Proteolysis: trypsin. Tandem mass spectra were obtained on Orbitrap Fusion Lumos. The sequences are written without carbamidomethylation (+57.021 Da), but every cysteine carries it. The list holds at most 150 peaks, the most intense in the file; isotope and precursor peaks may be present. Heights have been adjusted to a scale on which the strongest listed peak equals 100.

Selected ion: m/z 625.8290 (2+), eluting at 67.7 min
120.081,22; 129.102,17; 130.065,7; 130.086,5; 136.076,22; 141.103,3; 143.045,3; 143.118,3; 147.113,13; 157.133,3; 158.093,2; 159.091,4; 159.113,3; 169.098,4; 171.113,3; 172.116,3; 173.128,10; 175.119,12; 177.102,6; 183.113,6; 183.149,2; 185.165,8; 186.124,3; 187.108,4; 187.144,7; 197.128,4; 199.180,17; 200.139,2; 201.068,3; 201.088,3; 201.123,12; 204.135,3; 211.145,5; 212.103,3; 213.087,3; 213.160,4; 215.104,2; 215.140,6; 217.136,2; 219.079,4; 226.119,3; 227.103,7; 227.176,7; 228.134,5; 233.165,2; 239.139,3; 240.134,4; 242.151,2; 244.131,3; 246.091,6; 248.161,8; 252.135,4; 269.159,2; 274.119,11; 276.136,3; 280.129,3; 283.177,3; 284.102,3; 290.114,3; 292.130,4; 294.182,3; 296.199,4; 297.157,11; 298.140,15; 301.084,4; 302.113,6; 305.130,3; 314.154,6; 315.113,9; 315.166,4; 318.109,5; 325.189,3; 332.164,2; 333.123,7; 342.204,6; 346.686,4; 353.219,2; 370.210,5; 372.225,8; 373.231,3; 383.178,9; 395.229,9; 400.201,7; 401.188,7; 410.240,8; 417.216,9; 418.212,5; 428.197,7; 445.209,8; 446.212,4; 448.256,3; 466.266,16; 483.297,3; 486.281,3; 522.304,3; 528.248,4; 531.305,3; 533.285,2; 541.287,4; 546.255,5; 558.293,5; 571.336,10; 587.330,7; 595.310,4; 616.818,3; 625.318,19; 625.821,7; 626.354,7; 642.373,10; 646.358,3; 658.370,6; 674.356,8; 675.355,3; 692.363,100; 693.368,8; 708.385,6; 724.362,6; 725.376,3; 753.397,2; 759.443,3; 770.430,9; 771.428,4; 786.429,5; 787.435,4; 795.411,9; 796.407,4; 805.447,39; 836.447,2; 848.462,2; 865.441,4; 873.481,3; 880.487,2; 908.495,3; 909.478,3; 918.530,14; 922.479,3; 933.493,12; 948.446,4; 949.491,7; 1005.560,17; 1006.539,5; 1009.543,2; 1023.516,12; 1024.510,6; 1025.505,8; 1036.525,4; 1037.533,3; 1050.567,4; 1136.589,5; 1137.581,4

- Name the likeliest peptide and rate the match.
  {"GGMSLLPEAFTK": "99%"}

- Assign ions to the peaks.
  692.363 (y6), 805.447 (y7), 120.081 (immonium F), 1005.560 (y9), 129.102 (y1-H2O), 466.266 (y4), 298.140 (int(PEA)), 918.530 (y8), 147.113 (y1), 395.229 (y3), 315.113 (b4-H2O), 693.368 (y6 13C), 248.161 (y2), 445.209 (int(PEAF)), 674.356 (y6-H2O), 428.197 (b5-H2O), 333.123 (b4), 314.154 (int(MSL-H2O)), 246.091 (b3), 546.255 (int(PEAFT)), 130.086 (y1-NH3), 446.212 (int(PEAF) 13C), 346.686 (y6++), 595.310 (y5), 305.130 (a4), 616.818 (precursor-H2O++), 280.129 (int(PEA-H2O)), 448.256 (y4-H2O), 675.355 (y6-H2O 13C), 332.164 (int(MSL))

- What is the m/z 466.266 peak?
  What appears at m/z 466.266 is y4, namely the last 4 residues (AFTK), charge 1+.

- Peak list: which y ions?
  y1, y2, y3, y4, y5, y6, y7, y8 and y9.